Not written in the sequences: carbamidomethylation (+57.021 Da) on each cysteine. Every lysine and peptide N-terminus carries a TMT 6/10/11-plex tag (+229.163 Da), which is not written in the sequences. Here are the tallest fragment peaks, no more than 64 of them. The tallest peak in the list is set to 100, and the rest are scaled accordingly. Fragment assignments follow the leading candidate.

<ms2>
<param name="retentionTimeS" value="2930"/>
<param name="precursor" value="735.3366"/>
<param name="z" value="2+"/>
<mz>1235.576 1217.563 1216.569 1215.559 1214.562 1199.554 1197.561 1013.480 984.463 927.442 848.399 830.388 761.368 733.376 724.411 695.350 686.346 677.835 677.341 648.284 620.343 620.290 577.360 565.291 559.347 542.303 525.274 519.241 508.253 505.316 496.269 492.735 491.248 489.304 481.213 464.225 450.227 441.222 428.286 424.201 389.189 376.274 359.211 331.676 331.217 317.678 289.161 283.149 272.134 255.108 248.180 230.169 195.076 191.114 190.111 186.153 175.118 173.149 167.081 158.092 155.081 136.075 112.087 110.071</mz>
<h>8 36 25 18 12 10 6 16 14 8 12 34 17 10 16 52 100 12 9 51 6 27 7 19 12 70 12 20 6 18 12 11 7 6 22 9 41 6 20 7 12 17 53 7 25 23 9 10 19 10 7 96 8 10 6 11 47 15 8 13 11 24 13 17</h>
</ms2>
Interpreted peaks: imm(R-NH3) (112.09) | internal PG (155.08) | y1-NH3 (158.09) | y1 (175.12) | intact tag (230.17) | y2-NH3 (272.13) | y2 (289.16) | a1 (331.22) | b1 (359.21) | a2 (491.25) | b2 (519.24) | y5-NH3 (525.27) | y5 (542.30) | a3 (620.29) | b3 (648.28) | prec-H3PO4++ (686.35) | y7-H3PO4 (724.41) | a4 (733.38) | b4 (761.37) | b5-H3PO4 (830.39) | b6-H3PO4 (927.44) | b7-H3PO4 (984.46) | y9-H3PO4 (1013.48)
Proposed sequence: ECELS[+79.9663]PGVNR, 99%
Share of listed intensity explained: 54%
Bonds covered: 7 of 9
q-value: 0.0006
From protein: Serrate RNA effector molecule homolog (SRRT, Q9BXP5)
Residues: 489-498
Protein's organism: Homo sapiens
Measured neutral mass: 1468.659 Da
Stretches of unproven order: P6-V8

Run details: The specimen is from Homo sapiens. enzyme=trypsin. The spectra were recorded on Q Exactive.